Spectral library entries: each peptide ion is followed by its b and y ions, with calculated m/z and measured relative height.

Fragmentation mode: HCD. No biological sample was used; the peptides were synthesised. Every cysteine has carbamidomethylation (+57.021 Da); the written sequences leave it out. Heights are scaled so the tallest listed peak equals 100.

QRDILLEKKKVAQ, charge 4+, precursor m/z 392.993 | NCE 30
1) 147.076 (Intensität 58) y1
2) 200.601 (Intensität 8) b3++
3) 218.114 (Intensität 20) y2
4) 257.143 (Intensität 3) b4++
5) 285.167 (Intensität 4) b2
6) 317.182 (Intensität 2) y3
7) 351.237 (Intensität 24) y6++
8) 352.897 (Intensität 3) y9+++
9) 370.227 (Intensität 2) b6++
10) 400.194 (Intensität 100) b3
11) 415.758 (Intensität 16) y7++
12) 445.277 (Intensität 16) y4
13) 472.300 (Intensität 94) y8++
14) 474.965 (Intensität 4) b12+++
15) 480.968 (Intensität 8) y12+++
16) 513.278 (Intensität 51) b4
17) 528.842 (Intensität 42) y9++
18) 573.372 (Intensität 26) y5
19) 585.384 (Intensität 3) y10++
20) 626.362 (Intensität 12) b5
21) 642.898 (Intensität 2) y11++
22) 701.467 (Intensität 24) y6
23) 739.446 (Intensität 2) b6
24) 830.509 (Intensität 13) y7
25) 868.489 (Intensität 2) b7
26) 943.594 (Intensität 2) y8

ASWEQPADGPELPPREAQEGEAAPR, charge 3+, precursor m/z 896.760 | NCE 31
1) 159.076 (Intensität 1) b2
2) 175.119 (Intensität 2) y1
3) 272.172 (Intensität 2) y2
4) 345.156 (Intensität 4) b3
5) 414.246 (Intensität 6) y4
6) 474.198 (Intensität 10) b4
7) 600.310 (Intensität 5) y6
8) 602.257 (Intensität 2) b5
9) 655.826 (Intensität 2) y12++
10) 704.352 (Intensität 31) y13++
11) 760.894 (Intensität 11) y14++
12) 873.942 (Intensität 8) y16++
13) 902.453 (Intensität 74) y17++
14) 928.448 (Intensität 1) y9
15) 959.966 (Intensität 10) y18++
16) 995.485 (Intensität 7) y19++
17) 1044.011 (Intensität 100) y20++
18) 1108.041 (Intensität 8) y21++
19) 1172.562 (Intensität 7) y22++

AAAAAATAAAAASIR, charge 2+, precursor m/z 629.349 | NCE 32
1) 143.081 (Intensität 29) b2
2) 175.119 (Intensität 10) y1
3) 214.119 (Intensität 84) b3
4) 285.156 (Intensität 72) b4
5) 288.203 (Intensität 3) y2
6) 356.193 (Intensität 56) b5
7) 375.235 (Intensität 11) y3
8) 427.230 (Intensität 18) b6
9) 446.272 (Intensität 14) y4
10) 517.309 (Intensität 24) y5
11) 528.278 (Intensität 11) b7
12) 588.346 (Intensität 39) y6
13) 599.315 (Intensität 9) b8
14) 659.383 (Intensität 74) y7
15) 670.352 (Intensität 5) b9
16) 730.421 (Intensität 67) y8
17) 741.389 (Intensität 2) b10
18) 831.468 (Intensität 100) y9
19) 902.505 (Intensität 90) y10
20) 973.543 (Intensität 65) y11
21) 1044.580 (Intensität 17) y12
22) 1115.617 (Intensität 5) y13